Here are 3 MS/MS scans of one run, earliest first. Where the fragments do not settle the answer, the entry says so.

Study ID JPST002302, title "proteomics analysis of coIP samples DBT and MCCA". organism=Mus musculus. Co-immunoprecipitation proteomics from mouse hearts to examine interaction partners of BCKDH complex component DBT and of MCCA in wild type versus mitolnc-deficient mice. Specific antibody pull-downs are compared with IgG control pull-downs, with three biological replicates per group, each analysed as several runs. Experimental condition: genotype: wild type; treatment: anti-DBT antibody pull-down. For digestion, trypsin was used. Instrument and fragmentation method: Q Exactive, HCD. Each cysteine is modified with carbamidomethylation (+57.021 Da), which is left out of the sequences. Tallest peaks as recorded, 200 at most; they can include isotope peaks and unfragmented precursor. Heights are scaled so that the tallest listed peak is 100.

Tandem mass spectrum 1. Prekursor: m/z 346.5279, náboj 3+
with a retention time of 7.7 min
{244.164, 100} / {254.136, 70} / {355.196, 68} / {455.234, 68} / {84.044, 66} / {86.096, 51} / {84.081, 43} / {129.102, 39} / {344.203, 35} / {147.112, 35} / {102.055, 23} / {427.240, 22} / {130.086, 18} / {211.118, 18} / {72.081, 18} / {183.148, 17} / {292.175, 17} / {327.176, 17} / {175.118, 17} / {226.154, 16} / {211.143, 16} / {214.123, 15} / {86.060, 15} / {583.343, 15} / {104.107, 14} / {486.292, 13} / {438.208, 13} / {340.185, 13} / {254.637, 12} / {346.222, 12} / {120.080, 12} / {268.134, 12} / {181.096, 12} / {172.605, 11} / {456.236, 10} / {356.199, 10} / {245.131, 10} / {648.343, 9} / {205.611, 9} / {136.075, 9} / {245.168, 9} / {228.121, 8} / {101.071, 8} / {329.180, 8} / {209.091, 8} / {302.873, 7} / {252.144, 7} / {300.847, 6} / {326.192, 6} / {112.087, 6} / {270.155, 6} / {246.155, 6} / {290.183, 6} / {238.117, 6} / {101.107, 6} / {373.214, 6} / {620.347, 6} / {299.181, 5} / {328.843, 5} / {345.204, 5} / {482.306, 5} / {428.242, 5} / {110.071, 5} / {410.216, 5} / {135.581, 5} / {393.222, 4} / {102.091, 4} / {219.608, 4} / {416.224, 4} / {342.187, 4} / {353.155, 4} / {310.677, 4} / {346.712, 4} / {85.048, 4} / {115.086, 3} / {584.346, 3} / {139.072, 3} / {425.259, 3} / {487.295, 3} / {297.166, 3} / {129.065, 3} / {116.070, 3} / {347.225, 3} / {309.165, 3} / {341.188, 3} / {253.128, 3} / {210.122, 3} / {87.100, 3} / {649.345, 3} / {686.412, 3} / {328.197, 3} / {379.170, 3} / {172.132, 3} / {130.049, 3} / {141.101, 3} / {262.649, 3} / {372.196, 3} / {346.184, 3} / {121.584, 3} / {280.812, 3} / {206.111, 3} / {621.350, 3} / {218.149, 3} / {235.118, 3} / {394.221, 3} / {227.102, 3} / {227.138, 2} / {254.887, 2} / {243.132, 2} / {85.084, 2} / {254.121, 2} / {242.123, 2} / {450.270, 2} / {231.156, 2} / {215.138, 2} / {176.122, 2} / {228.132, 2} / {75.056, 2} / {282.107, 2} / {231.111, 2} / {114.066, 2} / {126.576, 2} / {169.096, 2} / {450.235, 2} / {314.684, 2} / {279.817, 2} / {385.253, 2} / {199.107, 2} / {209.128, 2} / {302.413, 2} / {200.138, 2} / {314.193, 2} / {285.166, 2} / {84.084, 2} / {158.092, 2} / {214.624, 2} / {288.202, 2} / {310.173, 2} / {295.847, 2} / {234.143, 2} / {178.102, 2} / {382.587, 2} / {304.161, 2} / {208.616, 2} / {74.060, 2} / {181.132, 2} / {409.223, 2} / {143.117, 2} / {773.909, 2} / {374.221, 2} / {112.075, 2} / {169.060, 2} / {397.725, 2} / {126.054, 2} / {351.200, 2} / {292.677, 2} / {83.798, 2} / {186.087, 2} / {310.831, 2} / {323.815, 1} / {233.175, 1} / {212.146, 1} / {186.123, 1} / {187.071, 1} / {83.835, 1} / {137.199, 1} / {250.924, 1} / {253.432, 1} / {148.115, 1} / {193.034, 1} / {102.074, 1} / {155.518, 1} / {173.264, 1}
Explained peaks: 244.164 = y2; 355.196 = y3-H2O; 455.234 = b4; 84.044 = immonium E-H2O; 86.096 = immonium L/I; 84.081 = immonium K-NH3; 129.102 = y1-H2O; 147.112 = y1; 102.055 = immonium E; 427.240 = a4; 130.086 = y1-NH3; 183.148 = int. PL-CO; 292.175 = y5(2+); 327.176 = b3; 226.154 = y2-H2O; 211.143 = int. PL; 86.060 = a1; 583.343 = y5; 486.292 = y4; 438.208 = b4-NH3; 340.185 = int. PLE; 268.134 = b5-NH3(2+); 456.236 = b4 iso1; 356.199 = y3-H2O iso1; 648.343 = b6-NH3; 245.168 = y2 iso1; 228.121 = b4(2+); 101.071 = immonium Q; 209.091 = int. EP-H2O; 252.144 = b2-H2O; 112.087 = immonium R-NH3; 270.155 = b2; 101.107 = immonium K; 299.181 = a3; 428.242 = a4 iso1; 135.581 = b2(2+); 219.608 = b4-NH3(2+); 342.187 = int. RGQ; 85.048 = immonium E-H2O iso1; 584.346 = y5 iso1; 487.295 = y4 iso1; 309.165 = b3-H2O; 341.188 = int. PLE iso1; 253.128 = b2-NH3; 87.100 = immonium L/I iso1; 649.345 = b6-NH3 iso1; 227.102 = int. EP; 227.138 = y2-NH3; 243.132 = int. LE; 85.084 = immonium K-NH3 iso1; 215.138 = int. LE-CO; 126.576 = b2-H2O(2+); 199.107 = int. EP-CO; 158.092 = int. GQ-CO; 178.102 = y3-H2O(2+); 74.060 = y1(2+); 292.677 = y5(2+) iso1; 186.087 = int. GQ; 212.146 = int. PL iso1; 148.115 = y1 iso1; 102.074 = immonium Q iso1
Proposed peptide: (ac)-ARGQPLEPK [strong]

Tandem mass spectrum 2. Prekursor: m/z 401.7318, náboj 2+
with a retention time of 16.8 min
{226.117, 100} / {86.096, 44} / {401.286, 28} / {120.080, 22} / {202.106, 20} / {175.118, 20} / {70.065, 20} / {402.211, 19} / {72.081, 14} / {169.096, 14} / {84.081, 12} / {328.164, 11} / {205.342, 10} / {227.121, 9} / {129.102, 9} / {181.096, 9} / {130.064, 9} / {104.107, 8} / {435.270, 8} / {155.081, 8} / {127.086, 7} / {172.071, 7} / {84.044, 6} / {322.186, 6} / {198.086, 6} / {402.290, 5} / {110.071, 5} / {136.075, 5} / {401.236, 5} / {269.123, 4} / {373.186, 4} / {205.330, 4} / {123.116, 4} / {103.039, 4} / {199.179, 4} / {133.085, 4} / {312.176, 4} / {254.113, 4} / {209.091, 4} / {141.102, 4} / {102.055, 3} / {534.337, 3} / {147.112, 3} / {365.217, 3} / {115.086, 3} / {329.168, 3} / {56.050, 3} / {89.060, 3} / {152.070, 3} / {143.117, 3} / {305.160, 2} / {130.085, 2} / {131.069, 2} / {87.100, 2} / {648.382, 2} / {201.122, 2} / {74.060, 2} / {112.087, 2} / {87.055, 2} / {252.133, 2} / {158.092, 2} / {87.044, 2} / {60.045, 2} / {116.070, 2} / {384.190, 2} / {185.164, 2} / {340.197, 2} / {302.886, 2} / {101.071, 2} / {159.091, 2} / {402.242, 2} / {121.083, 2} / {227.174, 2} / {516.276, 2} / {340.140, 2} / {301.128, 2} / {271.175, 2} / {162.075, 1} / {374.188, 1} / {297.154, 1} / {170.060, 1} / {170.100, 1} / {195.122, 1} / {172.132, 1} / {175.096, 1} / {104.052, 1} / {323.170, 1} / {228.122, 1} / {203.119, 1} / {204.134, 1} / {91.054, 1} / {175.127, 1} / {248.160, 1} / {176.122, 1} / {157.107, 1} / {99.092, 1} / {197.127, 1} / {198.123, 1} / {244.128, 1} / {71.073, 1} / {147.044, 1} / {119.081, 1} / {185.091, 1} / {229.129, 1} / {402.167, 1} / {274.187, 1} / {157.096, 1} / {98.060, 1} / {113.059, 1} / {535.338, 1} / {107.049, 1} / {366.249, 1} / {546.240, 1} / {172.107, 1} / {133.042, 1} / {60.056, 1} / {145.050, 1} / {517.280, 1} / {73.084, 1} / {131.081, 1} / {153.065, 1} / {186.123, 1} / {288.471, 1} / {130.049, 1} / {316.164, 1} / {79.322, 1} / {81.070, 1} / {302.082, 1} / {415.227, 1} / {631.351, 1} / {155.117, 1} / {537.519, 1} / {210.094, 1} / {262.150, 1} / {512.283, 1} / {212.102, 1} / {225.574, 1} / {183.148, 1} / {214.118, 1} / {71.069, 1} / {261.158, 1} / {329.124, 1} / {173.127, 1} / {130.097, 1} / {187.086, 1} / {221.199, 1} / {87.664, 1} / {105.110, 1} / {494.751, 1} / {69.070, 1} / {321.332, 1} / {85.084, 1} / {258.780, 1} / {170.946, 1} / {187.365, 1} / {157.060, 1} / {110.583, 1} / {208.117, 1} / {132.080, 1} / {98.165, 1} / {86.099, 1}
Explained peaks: 86.096 = immonium L/I; 120.080 = immonium F; 175.118 = y1; 70.065 = a1; 72.081 = immonium V; 435.270 = y3; 155.081 = b2; 127.086 = a2; 322.186 = y2; 269.123 = b3; 534.337 = y4; 305.160 = y2-NH3; 648.382 = y5; 112.087 = immonium R-NH3; 87.055 = immonium N; 158.092 = y1-NH3; 121.083 = immonium F iso1; 176.122 = y1 iso1; 157.107 = y1-H2O; 98.060 = b1; 535.338 = y4 iso1; 73.084 = immonium V iso1; 631.351 = y5-NH3; 71.069 = a1 iso1
Proposed peptide: (+26)-AGNVIFR [moderate]

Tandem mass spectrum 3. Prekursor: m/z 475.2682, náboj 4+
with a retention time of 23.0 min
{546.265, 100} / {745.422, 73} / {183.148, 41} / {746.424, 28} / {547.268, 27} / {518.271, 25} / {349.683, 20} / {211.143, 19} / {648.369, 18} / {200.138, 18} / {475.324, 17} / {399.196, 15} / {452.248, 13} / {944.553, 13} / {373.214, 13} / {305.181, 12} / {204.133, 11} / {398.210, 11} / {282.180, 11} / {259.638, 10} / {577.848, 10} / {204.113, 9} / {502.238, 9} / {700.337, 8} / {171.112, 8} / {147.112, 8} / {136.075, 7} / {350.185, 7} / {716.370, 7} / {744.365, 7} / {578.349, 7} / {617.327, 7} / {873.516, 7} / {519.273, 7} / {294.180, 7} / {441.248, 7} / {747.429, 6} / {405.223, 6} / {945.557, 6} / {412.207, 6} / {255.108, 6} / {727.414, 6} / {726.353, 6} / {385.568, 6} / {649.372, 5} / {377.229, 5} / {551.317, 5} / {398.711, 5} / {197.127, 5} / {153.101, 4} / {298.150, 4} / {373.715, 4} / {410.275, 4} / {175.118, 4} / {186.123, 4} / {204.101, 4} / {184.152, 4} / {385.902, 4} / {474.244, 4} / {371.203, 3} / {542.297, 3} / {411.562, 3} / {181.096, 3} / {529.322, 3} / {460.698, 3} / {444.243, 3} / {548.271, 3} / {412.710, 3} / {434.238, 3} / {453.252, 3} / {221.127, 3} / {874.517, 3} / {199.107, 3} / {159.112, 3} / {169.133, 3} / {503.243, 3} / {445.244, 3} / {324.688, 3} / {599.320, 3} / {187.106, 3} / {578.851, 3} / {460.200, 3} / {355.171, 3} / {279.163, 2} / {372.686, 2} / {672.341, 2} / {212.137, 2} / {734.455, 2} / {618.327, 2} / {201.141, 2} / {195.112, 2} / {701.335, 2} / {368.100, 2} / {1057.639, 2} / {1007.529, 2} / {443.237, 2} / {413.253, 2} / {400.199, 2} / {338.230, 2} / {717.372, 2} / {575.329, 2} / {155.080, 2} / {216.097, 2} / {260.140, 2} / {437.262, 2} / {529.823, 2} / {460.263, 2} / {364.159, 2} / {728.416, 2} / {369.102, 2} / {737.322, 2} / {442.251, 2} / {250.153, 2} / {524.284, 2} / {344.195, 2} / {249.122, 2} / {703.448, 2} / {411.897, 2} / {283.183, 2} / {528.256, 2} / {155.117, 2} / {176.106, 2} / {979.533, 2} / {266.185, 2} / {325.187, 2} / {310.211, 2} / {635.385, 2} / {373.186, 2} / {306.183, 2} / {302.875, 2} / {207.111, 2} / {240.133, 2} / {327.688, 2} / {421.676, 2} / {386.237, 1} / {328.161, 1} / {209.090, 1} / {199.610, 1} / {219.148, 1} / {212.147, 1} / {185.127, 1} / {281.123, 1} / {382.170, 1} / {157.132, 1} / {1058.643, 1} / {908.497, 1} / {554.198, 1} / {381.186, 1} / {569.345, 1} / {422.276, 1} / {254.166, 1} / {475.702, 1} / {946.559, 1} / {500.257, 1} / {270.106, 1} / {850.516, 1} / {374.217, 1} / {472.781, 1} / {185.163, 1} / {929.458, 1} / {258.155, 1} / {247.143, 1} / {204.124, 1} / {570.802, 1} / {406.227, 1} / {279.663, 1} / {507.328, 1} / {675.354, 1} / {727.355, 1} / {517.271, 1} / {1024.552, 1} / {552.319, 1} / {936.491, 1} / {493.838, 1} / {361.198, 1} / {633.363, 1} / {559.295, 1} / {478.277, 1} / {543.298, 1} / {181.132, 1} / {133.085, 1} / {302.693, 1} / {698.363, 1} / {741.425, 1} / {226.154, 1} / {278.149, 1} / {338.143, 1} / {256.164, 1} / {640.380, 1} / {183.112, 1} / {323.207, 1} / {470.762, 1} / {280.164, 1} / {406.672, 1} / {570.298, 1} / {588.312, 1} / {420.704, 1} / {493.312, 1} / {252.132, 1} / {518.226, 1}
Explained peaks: 546.265 = b4; 745.422 = y7; 183.148 = int. PI-CO; 746.424 = y7 iso1; 547.268 = b4 iso1; 518.271 = a4; 211.143 = int. PI; 648.369 = y6; 200.138 = int. AK; 399.196 = b3; 452.248 = y4; 944.553 = y9; 373.214 = y7(2+); 305.181 = y3; 204.133 = y2; 282.180 = int. PIA; 577.848 = y11(2+); 171.112 = int. PT-CO; 147.112 = y1; 716.370 = a6; 744.365 = b6; 578.349 = y11(2+) iso1; 617.327 = b11-NH3(2+); 873.516 = y8; 519.273 = a4 iso1; 294.180 = int. PPV; 441.248 = int. PPVF; 747.429 = y7 iso2; 405.223 = int. RTF; 945.557 = y9 iso1; 412.207 = b7-H2O(2+); 727.414 = y7-H2O; 726.353 = b6-H2O; 385.568 = y11(3+); 649.372 = y6 iso1; 551.317 = y5; 197.127 = int. PV; 298.150 = b2; 373.715 = y7(2+) iso1; 410.275 = int. PIAK; 186.123 = y2-H2O; 184.152 = int. PI-CO iso1; 385.902 = y11(3+) iso1; 371.203 = a3; 542.297 = int. PPVFT; 181.096 = int. PT-H2O; 529.322 = y10(2+); 548.271 = b4 iso2; 412.710 = b7-H2O(2+) iso1; 434.238 = y4-H2O; 453.252 = y4 iso1; 221.127 = int. TF-CO; 874.517 = y8 iso1; 199.107 = int. PT; 169.133 = int. PV-CO; 445.244 = int. PVFT; 324.688 = y6(2+); 599.320 = int. PPVFTG; 187.106 = y2-NH3; 578.851 = y11(2+) iso2; 372.686 = b6(2+); 201.141 = int. AK iso1; 195.112 = int. PP; 1057.639 = y10; 1007.529 = b9-H2O; 400.199 = b3 iso1; 717.372 = a6 iso1; 437.262 = y8(2+); 529.823 = y10(2+) iso1; 728.416 = y7-H2O iso1; 442.251 = int. PPVF iso1; 344.195 = int. PVF; 249.122 = int. TF; 283.183 = int. PIA iso1; 528.256 = b4-H2O; 325.187 = y6(2+) iso1; 373.186 = b6(2+) iso1; 306.183 = y3 iso1; 386.237 = y11(3+) iso2; 219.148 = int. VF-CO; 212.147 = int. PI iso1; 185.127 = int. IA; 281.123 = b2-NH3; 382.170 = b3-NH3; 157.132 = int. IA-CO; 1058.643 = y10 iso1; 381.186 = b3-H2O; 422.276 = int. KPPV; 946.559 = y9 iso2; 374.217 = y7(2+) iso2; 472.781 = y9(2+); 258.155 = int. RT; 247.143 = int. VF; 406.227 = int. RTF iso1; 507.328 = int. PIAKP; 727.355 = b6-H2O iso1; 552.319 = y5 iso1; 936.491 = b8-H2O; 543.298 = int. PPVFT iso1; 741.425 = y14-H2O(2+); 226.154 = int. KP; 323.207 = int. KPP; 470.762 = precursor-H2O(4+)
Proposed peptide: (+26)-DRTFPTPIAKPPVFTGK [strong]